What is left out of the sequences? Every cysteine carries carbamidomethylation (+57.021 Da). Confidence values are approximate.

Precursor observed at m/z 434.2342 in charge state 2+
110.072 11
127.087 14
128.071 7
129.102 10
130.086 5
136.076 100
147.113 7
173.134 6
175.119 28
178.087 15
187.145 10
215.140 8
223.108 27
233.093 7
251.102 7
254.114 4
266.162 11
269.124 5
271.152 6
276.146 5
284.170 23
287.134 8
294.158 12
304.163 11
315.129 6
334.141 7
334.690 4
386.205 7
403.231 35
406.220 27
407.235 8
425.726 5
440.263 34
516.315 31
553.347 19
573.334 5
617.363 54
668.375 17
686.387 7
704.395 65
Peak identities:
175.119  y1 +R
304.163  y2 +E
403.231  y3 +V
516.315  y4 +L
617.363  y5 +T
704.395  y6 +S
251.102  b2 +YS
287.134  y2-NH3
386.205  y3-NH3
686.387  y6-H2O
233.093  b2-H2O
334.141  b3-H2O
223.108  a2
187.145  int. TL-CO
215.140  int. TL
136.076  Imm-Y
Candidates, best first:
- YSTLVER: 99%
PTMs: none
Chemical formula: C38H62N10O13
Calculated monoisotopic mass: 866.4498 Da
Mass error: +4.7 ppm
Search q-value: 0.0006
Order not fixed by the main ion series: none

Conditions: Sample conditions: organism: Paraescarpia echinospica with endosymbiont; material: trophosome; setting: deep-sea cold seep. Protein digestion was performed with trypsin. Spectra from LTQ Orbitrap.